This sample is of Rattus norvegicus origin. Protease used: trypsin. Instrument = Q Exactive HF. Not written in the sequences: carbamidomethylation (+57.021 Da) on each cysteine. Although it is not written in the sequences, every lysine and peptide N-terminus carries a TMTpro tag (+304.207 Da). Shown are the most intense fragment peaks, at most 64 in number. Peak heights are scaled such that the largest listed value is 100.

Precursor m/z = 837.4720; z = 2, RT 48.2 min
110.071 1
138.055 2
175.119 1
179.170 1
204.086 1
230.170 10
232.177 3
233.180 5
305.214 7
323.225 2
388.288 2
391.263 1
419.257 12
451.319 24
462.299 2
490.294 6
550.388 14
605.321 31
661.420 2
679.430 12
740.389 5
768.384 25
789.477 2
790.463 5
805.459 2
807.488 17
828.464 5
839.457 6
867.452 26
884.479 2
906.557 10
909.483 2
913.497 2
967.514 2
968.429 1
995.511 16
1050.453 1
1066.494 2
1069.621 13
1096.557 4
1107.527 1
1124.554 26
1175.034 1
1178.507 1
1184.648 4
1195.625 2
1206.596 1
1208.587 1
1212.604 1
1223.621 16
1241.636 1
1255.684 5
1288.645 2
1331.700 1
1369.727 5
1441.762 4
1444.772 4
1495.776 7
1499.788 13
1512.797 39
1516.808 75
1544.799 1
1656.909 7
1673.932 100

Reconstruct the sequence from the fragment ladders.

The precursor at m/z 837.4720 with charge 2+ has a neutral mass of 1672.929 Da.

y ladder as read from the C-terminus, with water plus a proton (19.018) as the base:
y1 451.319: +432.301 = K(+304.21)
y2 550.388: +99.069 = V
y3 679.430: +129.042 = E
y4 807.488: +128.058 = Q
y5 906.557: +99.069 = V
y6 1069.621: +163.064 = Y
y7 1184.648: +115.027 = D
y8 1255.684: +71.036 = A
Gap from the last y ion to MH+: 418.25 = N with the terminal +304.21

Beginning at a proton (1.007), read the b ions from the N-terminus:
b1 419.257: +418.250 = N with the terminal +304.21
b2 490.294: +71.037 = A
b3 605.321: +115.027 = D
b4 768.384: +163.063 = Y
b5 867.452: +99.068 = V
b6 995.511: +128.059 = Q
b7 1124.554: +129.043 = E
b8 1223.621: +99.067 = V
Spacing between the final b ion and MH+ minus water: 432.31 = K(+304.21)

We match the spectrum to NADYVQEVK, calculated mass 1672.928 Da.

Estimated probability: 0.99
Matched peaks: 1673.932 -> precursor, 605.321 -> b3, 1124.554 -> b7, 867.452 -> b5, 768.384 -> b4, 451.319 -> y1, 807.488 -> y4, 1223.621 -> b8, 995.511 -> b6, 550.388 -> y2, 1069.621 -> y6, 419.257 -> b1, 679.430 -> y3, 906.557 -> y5, 305.214 -> whole tag, 490.294 -> b2, 839.457 -> a5, 1255.684 -> y8, 790.463 -> y4-NH3, 740.389 -> a4, 828.464 -> precursor-H2O++, 1184.648 -> y7, 1096.557 -> a7, 967.514 -> a6, 462.299 -> a2, 661.420 -> y3-H2O, 789.477 -> y4-H2O, 1195.625 -> a8, 1107.527 -> b7-NH3, 391.263 -> a1, 1206.596 -> b8-NH3